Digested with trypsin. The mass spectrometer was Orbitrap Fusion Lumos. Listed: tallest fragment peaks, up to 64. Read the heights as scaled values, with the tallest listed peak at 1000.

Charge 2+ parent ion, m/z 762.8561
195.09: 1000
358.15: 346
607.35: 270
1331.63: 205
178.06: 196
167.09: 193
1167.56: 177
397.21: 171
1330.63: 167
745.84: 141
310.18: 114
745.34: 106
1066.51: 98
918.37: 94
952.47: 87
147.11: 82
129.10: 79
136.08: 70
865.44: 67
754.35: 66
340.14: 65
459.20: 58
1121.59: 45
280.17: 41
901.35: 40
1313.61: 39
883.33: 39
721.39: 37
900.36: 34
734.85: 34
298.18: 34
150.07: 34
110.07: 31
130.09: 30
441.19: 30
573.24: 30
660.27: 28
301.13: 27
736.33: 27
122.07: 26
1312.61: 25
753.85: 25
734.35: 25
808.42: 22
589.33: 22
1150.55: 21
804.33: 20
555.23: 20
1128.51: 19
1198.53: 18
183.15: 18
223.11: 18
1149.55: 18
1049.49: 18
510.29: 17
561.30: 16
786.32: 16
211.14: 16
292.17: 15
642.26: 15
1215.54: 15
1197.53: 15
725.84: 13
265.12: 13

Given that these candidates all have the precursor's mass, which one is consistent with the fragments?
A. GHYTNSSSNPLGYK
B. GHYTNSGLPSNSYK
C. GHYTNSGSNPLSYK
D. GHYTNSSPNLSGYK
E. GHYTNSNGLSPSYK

Option C, GHYTNSGSNPLSYK. Matches among the b and y ions: 14 for A, 17 for B, 22 for C, 14 for D and 16 for E.

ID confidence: very strong
Labelled peaks: 110.07 is H immonium, 129.10 is y1-18, 130.09 is y1-17, 136.08 is Y immonium, 147.11 is y1, 167.09 is a2, 183.15 is int(PL-28), 195.09 is b2, 211.14 is int(PL), 265.12 is int(YT), 280.17 is int(PLS-18), 292.17 is y2-18, 298.18 is int(PLS), 301.13 is int(HY), 310.18 is y2, 340.14 is b3-18, 358.15 is b3, 397.21 is y3, 441.19 is b4-18, 459.20 is b4, 510.29 is y4, 555.23 is b5-18, 573.24 is b5, 589.33 is y5-18, 607.35 is y5, 642.26 is b6-18, 660.27 is b6, 721.39 is y6, 734.35 is y13(2+), 734.85 is y13(2+) M+1, 753.85 is prec-18(2+), 754.35 is prec-17(2+), 786.32 is b8-18, 804.33 is b8, 808.42 is y7, 865.44 is y8, 900.36 is b9-18, 918.37 is b9, 952.47 is y9, 1049.49 is y10-17, 1066.51 is y10, 1128.51 is b11, 1149.55 is y11-18, 1150.55 is y11-17, 1167.56 is y11, 1197.53 is b12-18, 1198.53 is b12-18 M+1, 1215.54 is b12, 1312.61 is y12-18, 1313.61 is y12-17, 1330.63 is y12, 1331.63 is y12 M+1